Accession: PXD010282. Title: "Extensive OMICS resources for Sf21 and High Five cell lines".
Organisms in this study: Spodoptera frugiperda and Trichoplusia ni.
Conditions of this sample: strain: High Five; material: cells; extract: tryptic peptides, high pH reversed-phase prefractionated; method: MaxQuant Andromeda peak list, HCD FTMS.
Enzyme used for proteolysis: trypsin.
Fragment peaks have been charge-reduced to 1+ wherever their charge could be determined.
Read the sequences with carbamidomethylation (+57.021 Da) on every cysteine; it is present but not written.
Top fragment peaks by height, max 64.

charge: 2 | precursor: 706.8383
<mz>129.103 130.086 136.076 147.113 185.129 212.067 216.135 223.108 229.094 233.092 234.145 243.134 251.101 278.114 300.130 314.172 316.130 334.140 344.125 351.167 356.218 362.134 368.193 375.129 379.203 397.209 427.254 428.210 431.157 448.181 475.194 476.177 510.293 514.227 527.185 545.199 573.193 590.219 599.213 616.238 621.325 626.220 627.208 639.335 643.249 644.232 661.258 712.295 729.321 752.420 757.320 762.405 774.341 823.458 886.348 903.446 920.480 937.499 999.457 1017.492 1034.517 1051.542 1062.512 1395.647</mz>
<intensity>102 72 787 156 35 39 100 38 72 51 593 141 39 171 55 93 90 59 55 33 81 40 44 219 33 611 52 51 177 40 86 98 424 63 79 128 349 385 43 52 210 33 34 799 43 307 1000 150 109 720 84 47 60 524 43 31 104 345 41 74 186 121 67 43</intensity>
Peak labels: y1-H2O 129.10, y1-NH3 130.09, Y immonium 136.08, y1 147.11, int AI 185.13, y2-H2O 216.14, int SY-CO 223.11, int NN 229.09, int SY-H2O 233.09, y2 234.15, int IE 243.13, int SY 251.10, int YN 278.11, int NNA 300.13, int AIE 314.17, a3 334.14, b3-H2O 344.13, int IEL 356.22, b3 362.13, y3 397.21, int AIEL 427.25, a4 448.18, b4 476.18, y4 510.29, b5-NH3 573.19, b5 590.22, y5-H2O 621.33, y5 639.34, b6-H2O 643.25, b6-NH3 644.23, b6 661.26, y6 752.42, b7-NH3 757.32, b7 774.34, y7 823.46, y8-NH3 920.48, y8 937.50, y9-NH3 1034.52, y9 1051.54
Best candidate: (pyro)-QSYNNAIELYSK
Match confidence: 0.99
Calculated monoisotopic mass: 1411.6620 Da
Share of listed intensity explained: 84%
Bonds covered: 9 of 11
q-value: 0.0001
Protein match: protein-serine/threonine phosphatase (LOC113504717, A0A7E5WQA3)
Location: 33-44
Species: Trichoplusia ni
Residues the ladder does not order: Q1-Y3